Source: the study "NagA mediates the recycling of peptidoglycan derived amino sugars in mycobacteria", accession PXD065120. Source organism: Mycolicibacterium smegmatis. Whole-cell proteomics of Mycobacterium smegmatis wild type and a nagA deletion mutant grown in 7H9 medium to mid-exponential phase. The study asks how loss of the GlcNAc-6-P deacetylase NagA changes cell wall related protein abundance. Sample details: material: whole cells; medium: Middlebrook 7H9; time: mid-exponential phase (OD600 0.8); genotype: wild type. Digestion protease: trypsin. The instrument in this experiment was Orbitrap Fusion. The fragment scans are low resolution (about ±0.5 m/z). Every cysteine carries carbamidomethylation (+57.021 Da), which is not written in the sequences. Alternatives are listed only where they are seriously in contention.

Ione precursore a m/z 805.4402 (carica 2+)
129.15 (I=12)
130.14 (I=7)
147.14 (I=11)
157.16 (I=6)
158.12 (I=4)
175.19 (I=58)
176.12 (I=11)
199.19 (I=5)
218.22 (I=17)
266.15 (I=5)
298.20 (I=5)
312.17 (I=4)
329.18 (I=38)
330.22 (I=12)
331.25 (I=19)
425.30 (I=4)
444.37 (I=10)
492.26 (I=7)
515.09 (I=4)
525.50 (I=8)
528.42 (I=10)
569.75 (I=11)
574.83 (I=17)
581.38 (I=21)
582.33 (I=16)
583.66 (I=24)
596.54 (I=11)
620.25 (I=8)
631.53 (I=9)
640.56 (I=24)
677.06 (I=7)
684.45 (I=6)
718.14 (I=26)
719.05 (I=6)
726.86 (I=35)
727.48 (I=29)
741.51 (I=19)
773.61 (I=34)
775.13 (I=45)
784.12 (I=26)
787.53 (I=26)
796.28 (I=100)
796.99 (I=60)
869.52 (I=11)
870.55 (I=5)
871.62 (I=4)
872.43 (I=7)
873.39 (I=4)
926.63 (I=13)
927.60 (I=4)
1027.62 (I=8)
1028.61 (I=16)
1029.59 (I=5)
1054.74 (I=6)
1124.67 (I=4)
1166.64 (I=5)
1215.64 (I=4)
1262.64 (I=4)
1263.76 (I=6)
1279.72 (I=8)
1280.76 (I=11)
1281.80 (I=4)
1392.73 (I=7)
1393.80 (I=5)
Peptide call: AAM[Oxidation]EHKGQPTVILAK, very high, 99%
PTMs: oxidation on M3 | Formula: C70H120N20O21S | Monoisotopic mass: 1608.8658 Da | Mass error: +0.1 ppm | Cleavages seen: 8 of 14
Annotation: y1 = 147.14 | y2 = 218.22 | y3 = 331.25 | y4 = 444.37 | y7 = 741.51 | y9 = 926.63 | y10 = 1054.74 | y11²⁺ = 596.54 | b6 = 684.45 | b11 = 1166.64 | b12 = 1279.72 | b12²⁺ = 640.56 | b13 = 1392.73 | y1-H2O = 129.15 | b12-NH3 = 1262.64 | y5-H2O or b10-H2O²⁺ = 525.50 | y8 or b8 = 869.52 | p-H2O²⁺ = 796.28 | y9 isotope = 927.60 | b13 isotope = 1393.80